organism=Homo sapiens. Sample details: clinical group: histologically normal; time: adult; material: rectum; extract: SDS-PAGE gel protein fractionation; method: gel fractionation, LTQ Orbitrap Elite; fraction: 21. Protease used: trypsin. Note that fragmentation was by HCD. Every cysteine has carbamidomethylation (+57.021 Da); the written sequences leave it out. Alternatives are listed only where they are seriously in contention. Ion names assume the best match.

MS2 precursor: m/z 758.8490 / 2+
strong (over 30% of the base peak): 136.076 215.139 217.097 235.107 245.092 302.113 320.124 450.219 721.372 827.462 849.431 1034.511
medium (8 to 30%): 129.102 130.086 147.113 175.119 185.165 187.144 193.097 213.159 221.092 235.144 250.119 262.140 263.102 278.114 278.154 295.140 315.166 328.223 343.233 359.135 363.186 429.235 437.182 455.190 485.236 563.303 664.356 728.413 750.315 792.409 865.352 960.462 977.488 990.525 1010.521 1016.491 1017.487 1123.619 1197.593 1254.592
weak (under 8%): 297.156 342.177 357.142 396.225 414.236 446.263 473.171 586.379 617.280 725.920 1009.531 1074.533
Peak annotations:
129.102: y1-H2O
130.086: y1-NH3
136.076: immonium Y
147.113: y1
187.144: int(TL-CO)
193.097: int(YG-CO)
215.139: int(TL)
221.092: int(YG)
235.107: a2
245.092: b2-H2O
262.140: y2
263.102: b2
278.114: int(GYG)
302.113: b3-H2O
320.124: b3
363.186: y3
450.219: y4
563.303: y5
664.356: y6
721.372: y7
792.409: y8
849.431: y9
960.462: y10-NH3
977.488: y10
1016.491: y11-H2O
1017.487: y11-NH3
1034.511: y11
1254.592: y13
Possible peptides:
- [Acetyl]-GYGYGQGAGTLSTDK	0.99
PTMs: acetylation on the N-terminus
Chemical formula: C65H97N17O25
Calculated mass: 1515.6842 Da
Error: -0.5 ppm
Cleavages seen: 13 of 14
From protein: Cysteine and glycine-rich protein 1 (CSRP1, P21291)
Taxon: Homo sapiens